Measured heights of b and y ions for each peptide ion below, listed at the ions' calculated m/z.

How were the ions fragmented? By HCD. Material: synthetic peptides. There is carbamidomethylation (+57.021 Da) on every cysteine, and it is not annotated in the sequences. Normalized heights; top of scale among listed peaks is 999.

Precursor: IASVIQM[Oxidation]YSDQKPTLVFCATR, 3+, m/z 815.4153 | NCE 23
185.128 454 b2
272.160 272 b3
371.229 363 b4
484.313 182 b5
532.781 182 y9 2+
596.829 182 y10 2+
654.303 272 y5
660.858 182 y11 2+
718.372 91 y12 2+
753.371 272 y6
761.888 182 y13 2+
843.419 272 y14 2+
866.455 91 y7
916.937 454 y15 2+
980.966 818 y16 2+
1037.508 999 y17 2+
1064.556 545 y9
1087.043 182 y18 2+
1130.559 545 y19 2+
1166.077 182 y20 2+
1252.588 91 b11

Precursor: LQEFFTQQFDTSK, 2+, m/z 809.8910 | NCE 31
147.113 130 y1
234.145 140 y2
242.150 999 b2
335.193 170 y3
371.193 450 b3
427.206 40 y7 2+
450.219 150 y4
518.261 90 b4
597.288 310 y5
725.346 260 y6
853.405 220 y7
954.453 689 y8
1101.521 739 y9
1248.589 549 y10
1377.632 839 y11

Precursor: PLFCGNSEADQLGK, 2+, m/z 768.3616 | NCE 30
147.113 180 y1
204.134 539 y2
211.144 999 b2
317.218 260 y3
358.213 340 b3
445.277 220 y4
518.243 160 b4
560.304 170 y5
589.759 90 y11 2+
631.341 230 y6
663.293 200 y12 2+
689.308 120 b6
719.835 50 y13 2+
760.384 180 y7
776.340 60 b7
847.416 290 y8
905.382 140 b8
961.458 190 y9
976.419 90 b9
1018.480 779 y10
1091.446 170 b10
1178.511 849 y11
1219.505 90 b11
1325.579 709 y12
1332.589 60 b12
1438.663 120 y13

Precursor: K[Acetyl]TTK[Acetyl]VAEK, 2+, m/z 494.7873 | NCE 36
147.113 420 y1
272.160 839 b2
276.155 230 y2
347.193 759 y3
359.211 10 y6 2+
373.208 280 b3
446.261 599 y4
543.314 180 b4
616.366 310 y5
642.382 50 b5
713.419 10 b6
717.414 999 y6
818.462 739 y7

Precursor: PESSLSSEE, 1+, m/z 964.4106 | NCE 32
227.103 829 b2
314.135 999 b3
401.167 529 b4
514.251 290 b5
601.283 170 b6

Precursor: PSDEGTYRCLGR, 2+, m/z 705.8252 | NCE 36
175.119 280 y1
185.092 110 b2
300.119 70 b3
345.224 40 y3
491.748 370 y8 2+
505.255 150 y4
556.269 999 y9 2+
613.783 50 y10 2+
657.299 50 y11 2+
1236.531 60 b11

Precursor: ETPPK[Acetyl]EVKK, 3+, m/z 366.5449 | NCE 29
147.113 370 y1
187.642 50 y3 2+
231.098 40 b2
275.208 70 y2
337.216 40 y5 2+
374.276 70 y3
385.742 829 y6 2+
425.203 10 b4
434.269 999 y7 2+
503.319 50 y4
673.424 100 y5
770.477 300 y6

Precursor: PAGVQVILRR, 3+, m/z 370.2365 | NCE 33
169.097 70 b2
175.119 370 y1
226.119 40 b3
279.198 20 y4 2+
325.187 20 b4
328.732 30 y5 2+
331.220 20 y2
392.761 140 y6 2+
442.295 70 y7 2+
444.304 50 y3
453.246 20 b5
470.806 460 y8 2+
506.325 999 y9 2+
557.388 90 y4
656.457 70 y5
784.515 90 y6

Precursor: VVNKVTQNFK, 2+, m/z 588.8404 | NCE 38
147.113 350 y1
199.144 410 b2
294.181 260 y2
313.187 80 b3
408.224 270 y3
432.751 110 y7 2+
441.282 110 b4
489.772 130 y8 2+
536.283 160 y4
539.306 60 y9 2+
540.350 120 b5
637.330 999 y5
736.399 829 y6
864.494 290 y7
978.537 480 y8
1077.605 50 y9